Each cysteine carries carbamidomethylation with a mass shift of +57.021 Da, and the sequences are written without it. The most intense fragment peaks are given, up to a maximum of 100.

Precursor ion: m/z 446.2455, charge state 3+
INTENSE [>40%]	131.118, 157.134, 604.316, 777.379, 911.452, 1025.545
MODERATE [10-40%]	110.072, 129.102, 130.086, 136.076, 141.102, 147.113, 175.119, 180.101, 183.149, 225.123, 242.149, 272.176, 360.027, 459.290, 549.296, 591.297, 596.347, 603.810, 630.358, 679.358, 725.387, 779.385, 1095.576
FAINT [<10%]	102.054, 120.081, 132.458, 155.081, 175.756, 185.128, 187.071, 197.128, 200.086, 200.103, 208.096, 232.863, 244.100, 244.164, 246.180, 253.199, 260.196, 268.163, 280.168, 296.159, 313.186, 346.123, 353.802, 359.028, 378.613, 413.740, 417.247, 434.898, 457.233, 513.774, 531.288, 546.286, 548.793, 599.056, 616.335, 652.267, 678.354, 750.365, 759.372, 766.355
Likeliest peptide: LQALGEEHAQIK, 0.99
Formula: C58H97N17O19; Calculated mass: 1335.7147 Da; Precursor mass error: +0.0 ppm; Backbone bonds with an ion: 8 of 11; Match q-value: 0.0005; From protein: AT05261p (CG31652, Q58CJ1); Residues: 918-929; Organism: Drosophila melanogaster; Neutral mass: 1335.715 Da
Peaks accounted for: 147.113 y1 +K; 260.196 y2 +I; 459.290 y4 +AQ; 596.347 y5 +H; 725.387 y6 +E; 911.452 y8 +GE; 1095.576 y10 +AL; 242.149 b2 +LQ; 313.186 b3 +A; 129.102 y1-H2O; 130.086 y1-NH3; 603.810 y11-NH3²⁺; 225.123 b2-NH3; 296.159 b3-NH3; 102.054 imm. E; 110.072 imm. H

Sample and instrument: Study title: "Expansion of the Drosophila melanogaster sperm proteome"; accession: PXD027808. The biological source of the sample is Drosophila melanogaster. Recorded for this sample: strain: w1118; material: sperm from seminal vesicles; time: 7 days old; medium: cornmeal medium. Protein cleavage by trypsin. The experiment used Q Exactive as its mass spectrometer.